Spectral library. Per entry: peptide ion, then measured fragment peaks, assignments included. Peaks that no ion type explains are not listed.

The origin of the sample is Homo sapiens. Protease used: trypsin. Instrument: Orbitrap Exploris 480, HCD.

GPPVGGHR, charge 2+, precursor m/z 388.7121
127.09 857 a2+
129.11 20 immonium R
155.08 417 b2+
158.09 25 y1-NH3+
169.13 41 int(PV-CO)
175.12 222 y1+
195.11 15 int(PP)
197.13 17 int(PV)
252.11 13 int(GGH)
252.13 70 b3+
369.20 17 y3+
409.20 27 y4-NH3+
426.22 175 y4+
508.26 18 y5-NH3+
525.29 141 y5+
605.32 76 y6-NH3+
622.34 999 y6+
Conf.: 98%